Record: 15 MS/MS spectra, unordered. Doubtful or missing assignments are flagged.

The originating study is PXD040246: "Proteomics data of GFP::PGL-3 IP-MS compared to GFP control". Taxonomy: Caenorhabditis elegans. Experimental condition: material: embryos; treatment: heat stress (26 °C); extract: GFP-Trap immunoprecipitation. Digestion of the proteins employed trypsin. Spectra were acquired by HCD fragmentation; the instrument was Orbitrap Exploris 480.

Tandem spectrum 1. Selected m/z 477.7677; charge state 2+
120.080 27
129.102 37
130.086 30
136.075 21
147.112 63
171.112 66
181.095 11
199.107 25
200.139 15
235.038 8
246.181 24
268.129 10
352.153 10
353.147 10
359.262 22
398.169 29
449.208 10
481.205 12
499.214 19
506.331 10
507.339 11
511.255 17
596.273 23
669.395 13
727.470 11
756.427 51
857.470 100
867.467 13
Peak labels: imm(F) at 120.080, y1-H2O at 129.102, y1-NH3 at 130.086, imm(Y) at 136.075, y1 at 147.112, a2 at 171.112, b2-H2O at 181.095, b2 at 199.107, y2 at 246.181, b3-H2O at 268.129, y3 at 359.262, SYF internal at 398.169, TSYF internal at 499.214, y4 at 506.331, SYFL internal at 511.255, b5 at 596.273, y5 at 669.395, y6 at 756.427, y7 at 857.470
Peptide: PTSYFLVK (99%)

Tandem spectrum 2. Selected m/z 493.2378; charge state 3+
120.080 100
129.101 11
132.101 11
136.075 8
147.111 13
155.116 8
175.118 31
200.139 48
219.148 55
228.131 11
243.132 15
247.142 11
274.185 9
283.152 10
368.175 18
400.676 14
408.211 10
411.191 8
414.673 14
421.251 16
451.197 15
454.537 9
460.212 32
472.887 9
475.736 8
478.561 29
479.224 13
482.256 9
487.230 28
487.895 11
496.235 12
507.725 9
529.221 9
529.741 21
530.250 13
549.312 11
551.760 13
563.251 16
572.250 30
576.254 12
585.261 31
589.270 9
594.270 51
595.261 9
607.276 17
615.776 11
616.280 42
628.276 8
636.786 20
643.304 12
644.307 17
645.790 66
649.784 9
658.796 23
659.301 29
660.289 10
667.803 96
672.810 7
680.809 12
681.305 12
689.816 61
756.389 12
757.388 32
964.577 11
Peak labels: imm(F) at 120.080, y1 at 175.118, a2 at 219.148, b2 at 247.142, y2 at 274.185, y9³⁺ at 368.175, y10³⁺ at 411.191, y3 at 421.251, y11³⁺ at 460.212, p-H2O³⁺ at 487.230, y8-NH3²⁺ at 507.725, y4 at 549.312, y9²⁺ at 551.760, y10-H2O²⁺ at 607.276, y10²⁺ at 616.280, y11-H2O²⁺ at 680.809, y11-NH3²⁺ at 681.305, y11²⁺ at 689.816
Peptide: VFEALTETQFVR + a calcium ion in place of two protons (+37.947 Da) (site open) (90%)

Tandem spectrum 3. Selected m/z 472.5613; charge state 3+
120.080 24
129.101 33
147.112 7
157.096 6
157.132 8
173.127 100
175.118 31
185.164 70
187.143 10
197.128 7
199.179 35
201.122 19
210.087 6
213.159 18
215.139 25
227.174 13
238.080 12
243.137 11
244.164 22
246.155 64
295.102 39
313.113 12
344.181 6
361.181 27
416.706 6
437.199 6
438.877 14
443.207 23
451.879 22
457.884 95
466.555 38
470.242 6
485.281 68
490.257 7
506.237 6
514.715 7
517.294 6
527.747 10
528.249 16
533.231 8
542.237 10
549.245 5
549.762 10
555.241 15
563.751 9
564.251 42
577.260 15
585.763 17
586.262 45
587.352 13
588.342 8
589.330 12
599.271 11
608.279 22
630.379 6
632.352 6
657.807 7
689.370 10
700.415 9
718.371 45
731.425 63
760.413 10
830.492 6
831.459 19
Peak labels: a2 at 173.127, y1 at 175.118, b2 at 201.122, y2 at 246.155, y3 at 361.181, y12³⁺ at 438.877, p-H2O³⁺ at 466.555, y11-H2O²⁺ at 599.271, y11²⁺ at 608.279, y12²⁺ at 657.807
Peptide: TVVTLSTVTDDAR with a calcium ion in place of two protons (+37.947 Da) (unlocalised) (35%)

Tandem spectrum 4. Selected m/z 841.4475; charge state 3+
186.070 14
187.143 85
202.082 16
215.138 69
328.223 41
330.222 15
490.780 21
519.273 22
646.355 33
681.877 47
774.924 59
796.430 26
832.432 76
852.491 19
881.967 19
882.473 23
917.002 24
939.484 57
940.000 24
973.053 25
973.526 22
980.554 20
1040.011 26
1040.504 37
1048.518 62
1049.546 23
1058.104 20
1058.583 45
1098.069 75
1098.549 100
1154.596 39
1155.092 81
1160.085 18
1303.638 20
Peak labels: a2 at 187.143, b2 at 215.138, b3 at 328.223, y9²⁺ at 490.780, y12²⁺ at 646.355, y13²⁺ at 681.877, y15²⁺ at 774.924, y16²⁺ at 832.432, y17²⁺ at 881.967, y17²⁺ M+1 at 882.473, y18²⁺ at 939.484, y9 at 980.554, y19-NH3²⁺ at 1040.011, y19-NH3²⁺ M+1 at 1040.504, y19²⁺ at 1048.518, y20²⁺ at 1098.069, y21²⁺ at 1154.596, y21²⁺ M+1 at 1155.092
Peptide: TILVW(diox)DVDSVAPVDEGPIGRPVR (40%)

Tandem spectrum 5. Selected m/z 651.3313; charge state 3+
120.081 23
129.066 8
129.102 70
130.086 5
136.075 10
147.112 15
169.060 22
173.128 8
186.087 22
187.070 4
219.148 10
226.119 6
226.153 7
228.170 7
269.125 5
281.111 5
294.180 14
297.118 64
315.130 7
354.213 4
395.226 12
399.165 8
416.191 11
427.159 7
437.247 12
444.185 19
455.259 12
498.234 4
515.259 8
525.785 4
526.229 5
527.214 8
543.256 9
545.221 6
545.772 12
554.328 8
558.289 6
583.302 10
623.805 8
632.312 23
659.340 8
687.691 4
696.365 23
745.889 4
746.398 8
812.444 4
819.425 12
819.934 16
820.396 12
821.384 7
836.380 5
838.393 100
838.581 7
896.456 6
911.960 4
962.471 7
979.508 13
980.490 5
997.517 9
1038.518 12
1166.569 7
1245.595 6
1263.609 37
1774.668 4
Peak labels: no assignments
Peptide: unknown

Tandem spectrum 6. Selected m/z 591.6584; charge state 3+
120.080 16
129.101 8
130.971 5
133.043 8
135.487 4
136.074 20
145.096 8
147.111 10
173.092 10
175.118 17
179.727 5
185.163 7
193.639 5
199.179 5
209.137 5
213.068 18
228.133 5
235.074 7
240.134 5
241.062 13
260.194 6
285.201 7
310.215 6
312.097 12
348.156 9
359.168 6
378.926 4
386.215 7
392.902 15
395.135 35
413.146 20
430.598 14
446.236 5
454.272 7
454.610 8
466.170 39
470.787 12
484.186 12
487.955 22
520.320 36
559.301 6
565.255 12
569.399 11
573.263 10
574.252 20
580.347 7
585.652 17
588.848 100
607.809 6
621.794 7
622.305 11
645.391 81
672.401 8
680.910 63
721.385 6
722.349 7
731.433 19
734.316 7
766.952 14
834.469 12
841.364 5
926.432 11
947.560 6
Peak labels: AT-CO internal at 145.096, AT internal at 173.092, y1 at 175.118, a2 at 213.068, b2 at 241.062, b3 at 312.097, y3 at 386.215, b4-H2O at 395.135, b4 at 413.146, b5-H2O at 466.170, y8²⁺ at 470.787, b5 at 484.186, y13³⁺ at 487.955, y9²⁺ at 520.320, p-H2O³⁺ at 585.652, y10²⁺ at 588.848, y11²⁺ at 645.391, y12-NH3²⁺ at 672.401, y12²⁺ at 680.910, y13²⁺ at 731.433, y14²⁺ at 766.952
Peptide: C(pyrocam)PATAIHVVSVLRPNR (75%)

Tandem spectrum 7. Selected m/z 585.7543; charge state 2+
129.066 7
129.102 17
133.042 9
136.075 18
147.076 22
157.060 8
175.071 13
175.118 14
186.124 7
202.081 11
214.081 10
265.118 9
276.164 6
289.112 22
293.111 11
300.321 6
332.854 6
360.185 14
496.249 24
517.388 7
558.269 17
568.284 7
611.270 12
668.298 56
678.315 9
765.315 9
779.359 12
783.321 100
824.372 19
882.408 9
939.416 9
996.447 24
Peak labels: imm(Y) at 136.075, a2 at 147.076, b2-H2O at 157.060, b2 at 175.071, y1 at 175.118, SGG internal at 202.081, b3-H2O at 214.081, YT internal at 265.118, y2 at 276.164, b4 at 289.112, y4 at 496.249, y5 at 611.270, y6 at 668.298, y7-H2O at 765.315, y7 at 783.321, y8 at 882.408, y9 at 939.416, y10 at 996.447
Peptide: SSGGVDGN(deam)GYTR (99%)

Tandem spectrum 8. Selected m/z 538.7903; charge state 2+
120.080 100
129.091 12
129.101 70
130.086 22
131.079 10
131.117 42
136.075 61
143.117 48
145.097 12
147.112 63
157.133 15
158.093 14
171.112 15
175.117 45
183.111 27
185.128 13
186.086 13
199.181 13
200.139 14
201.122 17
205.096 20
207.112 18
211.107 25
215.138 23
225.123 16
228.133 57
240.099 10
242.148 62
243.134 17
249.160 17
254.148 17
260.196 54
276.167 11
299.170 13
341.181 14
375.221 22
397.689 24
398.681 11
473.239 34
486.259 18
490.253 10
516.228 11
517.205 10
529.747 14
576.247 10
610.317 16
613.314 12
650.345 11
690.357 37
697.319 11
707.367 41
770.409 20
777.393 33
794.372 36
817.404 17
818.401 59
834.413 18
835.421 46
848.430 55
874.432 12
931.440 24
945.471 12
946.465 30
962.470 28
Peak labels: y1-H2O at 129.101, y1-NH3 at 130.086, y1 at 147.112, a2 at 200.139, b2-NH3 at 211.107, b2 at 228.133, y2 at 260.196, b3 at 299.170, y3 at 375.221, y4 at 490.253, y6 at 690.357, y7 at 777.393, y8 at 848.430, y9 at 962.470
Peptide: LNASTVDDLK selected as M+1 (90%) or IQQGFQDLK (5%)
More than one sequence is compatible with the scan.

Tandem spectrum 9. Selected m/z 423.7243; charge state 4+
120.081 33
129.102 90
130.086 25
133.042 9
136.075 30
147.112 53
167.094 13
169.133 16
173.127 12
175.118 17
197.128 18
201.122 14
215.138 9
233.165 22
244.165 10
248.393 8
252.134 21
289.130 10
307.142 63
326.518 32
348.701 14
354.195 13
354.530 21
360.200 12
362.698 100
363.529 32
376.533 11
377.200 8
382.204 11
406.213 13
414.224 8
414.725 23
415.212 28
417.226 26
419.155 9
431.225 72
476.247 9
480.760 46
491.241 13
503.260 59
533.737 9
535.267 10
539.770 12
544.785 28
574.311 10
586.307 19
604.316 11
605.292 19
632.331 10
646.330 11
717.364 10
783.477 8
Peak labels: y1-H2O at 129.102, y1-NH3 at 130.086, imm(C(cam)) at 133.042, imm(Y) at 136.075, y1 at 147.112, PV-CO internal at 169.133, PV internal at 197.128, y4²⁺ at 252.134, y2-H2O at 289.130, y2 at 307.142, b5²⁺ at 362.698, b8³⁺ at 363.529, y3 at 406.213, b3 at 417.226, b6²⁺ at 431.225, y8-NH3²⁺ at 476.247, b7²⁺ at 480.760, y4 at 503.260, b8²⁺ at 544.785, y5-H2O at 586.307, y5 at 604.316
Peptide: RPYIH(cam)HVQTPVC(cam)K (60%) or RPYIHH(cam)VQTPVC(cam)K (5%) or (cam)-RPYIHHVQTPVC(cam)K (5%)
The peaks do not settle the modification site.

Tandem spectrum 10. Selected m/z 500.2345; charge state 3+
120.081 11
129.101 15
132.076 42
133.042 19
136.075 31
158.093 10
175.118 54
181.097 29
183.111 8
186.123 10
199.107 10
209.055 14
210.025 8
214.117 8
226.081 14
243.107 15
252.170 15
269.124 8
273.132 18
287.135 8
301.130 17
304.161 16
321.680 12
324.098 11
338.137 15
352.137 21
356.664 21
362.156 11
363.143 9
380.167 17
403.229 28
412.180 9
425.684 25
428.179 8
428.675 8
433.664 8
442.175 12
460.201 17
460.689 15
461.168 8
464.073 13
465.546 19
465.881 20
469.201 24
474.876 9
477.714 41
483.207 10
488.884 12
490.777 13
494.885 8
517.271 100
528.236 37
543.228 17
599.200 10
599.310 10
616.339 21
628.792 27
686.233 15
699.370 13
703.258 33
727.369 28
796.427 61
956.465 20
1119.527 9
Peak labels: imm(C(cam)) at 133.042, imm(Y) at 136.075, y1-NH3 at 158.093, y1 at 175.118, PT(-h2o) internal at 181.097, T(-h2o)V internal at 183.111, VN-CO internal at 186.123, VN internal at 214.117, b2-NH3 at 226.081, b2 at 243.107, HY-CO internal at 273.132, y2-NH3 at 287.135, HY internal at 301.130, y2 at 304.161, YC(cam) internal at 324.098, b5²⁺ at 352.137, b3-H2O at 362.156, b3-NH3 at 363.143, b3 at 380.167, y3 at 403.229, b7-NH3²⁺ at 433.664, b7²⁺ at 442.175, y4 at 517.271, b4 at 543.228, y5-NH3 at 599.310, y5 at 616.339, y10²⁺ at 628.792, b5-NH3 at 686.233, y6 at 699.370, b5 at 703.258, y7 at 796.427, y8 at 956.465, y9 at 1119.527
Peptide: NQHYC(cam)PT(-h2o)VNVER (90%)

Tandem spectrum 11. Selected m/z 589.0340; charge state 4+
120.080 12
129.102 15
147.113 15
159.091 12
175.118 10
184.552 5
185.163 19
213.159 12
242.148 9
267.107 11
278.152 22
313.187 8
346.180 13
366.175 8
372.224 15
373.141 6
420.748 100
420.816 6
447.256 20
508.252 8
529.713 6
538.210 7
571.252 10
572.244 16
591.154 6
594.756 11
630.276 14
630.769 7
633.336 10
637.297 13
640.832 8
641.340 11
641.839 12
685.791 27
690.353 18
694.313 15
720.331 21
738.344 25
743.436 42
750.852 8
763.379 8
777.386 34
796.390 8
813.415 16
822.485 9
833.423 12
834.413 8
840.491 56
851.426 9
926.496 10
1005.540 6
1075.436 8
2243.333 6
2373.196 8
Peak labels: y1-H2O at 129.102, y1 at 147.113, VAA internal at 242.148, b2 at 267.107, y2 at 278.152, IQA internal at 313.187, b3 at 366.175, b5 at 508.252, y8-NH3²⁺ at 529.713, y8²⁺ at 538.210, y9²⁺ at 594.756, y10²⁺ at 630.276, b6 at 637.297, y11-NH3²⁺ at 685.791, y11²⁺ at 694.313, b7-H2O at 720.331, b7 at 738.344, y12²⁺ at 750.852, b8-H2O at 833.423, b8 at 851.426, y8 at 1075.436
Peptide: EHVAAETLIQAIQQEHC(cam)DMK selected as M+2 (99%)

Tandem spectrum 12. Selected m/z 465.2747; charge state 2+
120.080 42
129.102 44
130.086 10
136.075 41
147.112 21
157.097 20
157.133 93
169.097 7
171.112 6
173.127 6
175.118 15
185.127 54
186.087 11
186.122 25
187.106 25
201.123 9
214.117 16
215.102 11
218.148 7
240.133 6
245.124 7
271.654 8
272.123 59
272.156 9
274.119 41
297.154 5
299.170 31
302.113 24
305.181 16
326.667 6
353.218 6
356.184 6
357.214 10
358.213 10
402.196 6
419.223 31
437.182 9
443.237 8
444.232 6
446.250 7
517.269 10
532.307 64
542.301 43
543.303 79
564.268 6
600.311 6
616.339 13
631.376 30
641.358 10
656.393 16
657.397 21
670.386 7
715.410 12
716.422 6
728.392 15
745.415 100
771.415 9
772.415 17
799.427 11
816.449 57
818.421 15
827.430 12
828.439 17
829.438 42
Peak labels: y1-H2O at 129.102, y1-NH3 at 130.086, y1 at 147.112, a2 at 157.133, b2 at 185.127, y2-NH3 at 201.123, y2 at 218.148, b3 at 299.170, y3 at 305.181, y4-NH3 at 402.196, y4 at 419.223, y5 at 532.307, y6 at 631.376, y7-NH3 at 728.392, y7 at 745.415, y8-NH3 at 799.427, y8 at 816.449
Peptide: LANVLNSAK (99%)

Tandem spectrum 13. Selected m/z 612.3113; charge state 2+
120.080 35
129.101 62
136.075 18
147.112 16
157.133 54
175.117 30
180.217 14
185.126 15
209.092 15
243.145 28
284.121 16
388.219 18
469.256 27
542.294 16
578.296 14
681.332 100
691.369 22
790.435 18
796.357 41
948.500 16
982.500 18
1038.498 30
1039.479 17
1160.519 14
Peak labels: imm(F) at 120.080, a2 at 157.133, y1 at 175.117, b2 at 185.126, NK internal at 243.145, y3 at 469.256, b5 at 542.294, y5 at 681.332, y6 at 796.357, y8 at 1038.498
Peptide: AINKDPDFFR selected as M+1 (85%)

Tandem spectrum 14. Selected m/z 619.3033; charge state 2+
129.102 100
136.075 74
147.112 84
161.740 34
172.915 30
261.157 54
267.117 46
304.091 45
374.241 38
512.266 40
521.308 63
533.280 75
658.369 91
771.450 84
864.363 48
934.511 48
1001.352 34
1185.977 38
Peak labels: y1-H2O at 129.102, imm(Y) at 136.075, y1 at 147.112, y2 at 261.157, b3 at 304.091, y3 at 374.241, y4 at 521.308, y8²⁺ at 533.280, y5 at 658.369, y6 at 771.450, b7 at 864.363, y7 at 934.511
Peptide: GDMYLHFLNK (99%)

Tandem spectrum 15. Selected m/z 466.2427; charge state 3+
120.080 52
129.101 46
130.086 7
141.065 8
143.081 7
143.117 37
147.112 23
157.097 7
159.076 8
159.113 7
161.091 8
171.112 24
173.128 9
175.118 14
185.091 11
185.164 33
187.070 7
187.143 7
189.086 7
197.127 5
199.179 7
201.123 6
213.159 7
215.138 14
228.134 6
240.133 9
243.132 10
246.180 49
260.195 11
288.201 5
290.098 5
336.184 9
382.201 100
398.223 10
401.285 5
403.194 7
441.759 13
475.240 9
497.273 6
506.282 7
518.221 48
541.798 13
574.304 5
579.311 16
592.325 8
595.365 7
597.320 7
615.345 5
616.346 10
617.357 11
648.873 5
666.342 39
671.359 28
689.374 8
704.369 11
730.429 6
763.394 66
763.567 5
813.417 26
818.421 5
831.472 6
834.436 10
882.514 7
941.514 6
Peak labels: a2 at 159.076, y1 at 175.118, b2 at 187.070, y2 at 288.201, y3 at 401.285, y7²⁺ at 441.759, y8-H2O²⁺ at 497.273, y8²⁺ at 506.282, y9²⁺ at 541.798, y4 at 595.365, y10-NH3²⁺ at 597.320, y7 at 882.514
Peptide: ADQAESSLH(cam)LIR (40%)